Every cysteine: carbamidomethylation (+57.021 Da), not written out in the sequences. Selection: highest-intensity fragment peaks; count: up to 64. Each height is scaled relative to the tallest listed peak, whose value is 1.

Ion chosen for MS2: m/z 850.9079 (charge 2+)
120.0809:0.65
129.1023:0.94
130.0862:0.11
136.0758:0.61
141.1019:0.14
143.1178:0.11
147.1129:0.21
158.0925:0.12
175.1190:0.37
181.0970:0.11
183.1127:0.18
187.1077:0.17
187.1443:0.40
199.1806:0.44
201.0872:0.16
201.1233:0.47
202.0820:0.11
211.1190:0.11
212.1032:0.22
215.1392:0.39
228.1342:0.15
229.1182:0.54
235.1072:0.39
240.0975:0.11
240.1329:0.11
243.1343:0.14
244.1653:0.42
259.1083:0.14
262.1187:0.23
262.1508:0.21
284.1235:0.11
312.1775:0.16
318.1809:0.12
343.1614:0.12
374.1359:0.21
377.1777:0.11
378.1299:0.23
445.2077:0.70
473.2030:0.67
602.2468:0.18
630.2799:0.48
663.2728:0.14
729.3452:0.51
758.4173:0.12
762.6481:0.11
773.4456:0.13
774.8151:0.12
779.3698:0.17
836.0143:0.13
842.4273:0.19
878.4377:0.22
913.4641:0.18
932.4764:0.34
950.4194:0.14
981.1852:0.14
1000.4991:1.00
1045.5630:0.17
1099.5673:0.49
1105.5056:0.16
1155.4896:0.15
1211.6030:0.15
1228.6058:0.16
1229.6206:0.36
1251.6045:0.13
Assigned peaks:
ion	m/z
y1+ +R	175.1190
y2+ +H	312.1775
y5+ +CSA	630.2799
y6+ +V	729.3452
y7+ +I	842.4273
y8+ +A	913.4641
y9+ +S	1000.4991
y10+ +V	1099.5673
y11+ +E	1228.6058
b2+ +(pyro)-QF	259.1083
b3+ +D	374.1359
b4+ +V	473.2030
b5+ +E	602.2468
y1-NH3+	158.0925
a4+	445.2077
imm F	120.0809
Potential peptides:
- (pyro)-QFDVEVSAIVCSAHR (confident)
Formula: C73H113N21O24S; Calculated mass: 1699.7988 Da; Precursor mass error: +1.4 ppm; Share of listed intensity explained: 37%; Bond coverage: 11 of 14; Source protein: N5-carboxyaminoimidazole ribonucleotide mutase (purE, A3DEV3); Observed mass: 1699.801 Da; Residues whose order the peaks leave open: Q1-F2, C11-A13

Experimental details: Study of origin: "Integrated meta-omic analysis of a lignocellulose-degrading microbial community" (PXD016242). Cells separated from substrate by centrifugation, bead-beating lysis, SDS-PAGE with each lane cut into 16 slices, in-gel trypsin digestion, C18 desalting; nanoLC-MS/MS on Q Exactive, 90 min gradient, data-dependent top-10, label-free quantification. Sample conditions: organism: SEM1b microbial consortium (Ruminiclostridium thermocellum, Coprothermobacter proteolyticus, Methanothermobacter thermautotrophicus and others); material: cells from culture; medium: spruce cellulose medium; time: 13 h. For digestion, trypsin was used. The instrument in this experiment was Q Exactive; ions were fragmented by HCD.